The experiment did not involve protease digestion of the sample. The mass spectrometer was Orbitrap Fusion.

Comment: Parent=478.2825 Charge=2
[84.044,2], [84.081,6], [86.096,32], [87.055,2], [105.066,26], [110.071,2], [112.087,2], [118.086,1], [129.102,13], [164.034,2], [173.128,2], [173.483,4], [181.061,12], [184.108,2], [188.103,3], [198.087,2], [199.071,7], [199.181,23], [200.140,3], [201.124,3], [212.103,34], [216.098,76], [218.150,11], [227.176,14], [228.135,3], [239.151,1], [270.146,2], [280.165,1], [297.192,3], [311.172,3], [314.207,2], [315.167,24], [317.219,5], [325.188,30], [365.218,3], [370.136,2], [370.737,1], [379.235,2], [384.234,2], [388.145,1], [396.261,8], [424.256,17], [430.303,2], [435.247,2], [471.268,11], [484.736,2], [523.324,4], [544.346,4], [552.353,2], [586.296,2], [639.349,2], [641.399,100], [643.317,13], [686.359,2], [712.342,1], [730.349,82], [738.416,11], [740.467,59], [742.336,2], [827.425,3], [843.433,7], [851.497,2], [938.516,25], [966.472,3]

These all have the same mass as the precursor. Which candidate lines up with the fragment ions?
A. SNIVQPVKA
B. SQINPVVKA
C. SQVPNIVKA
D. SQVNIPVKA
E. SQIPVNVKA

Option C: SQVPNIVKA.

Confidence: near certain, 99%
Assignments: {"y2": 218.150, "y3": 317.219, "y4": 430.303, "y5": 544.346, "y6": 641.399, "y7": 740.467, "y7++": 370.737, "b2": 216.098, "b3": 315.167, "b6": 639.349, "b7": 738.416, "y2-H2O": 200.140, "y2-NH3": 201.124, "y8-NH3": 851.497, "b2-H2O": 198.087, "b2-NH3": 199.071, "a2": 188.103, "PN-CO internal": 184.108, "PN internal": 212.103, "QV internal": 228.135, "VPN internal": 311.172, "QVP internal": 325.188, "VPNI internal": 424.256, "PNIVK internal": 552.353, "Imm-Q-NH3": 84.044, "Imm-K-NH3": 84.081, "Imm-L/I": 86.096, "Imm-N": 87.055}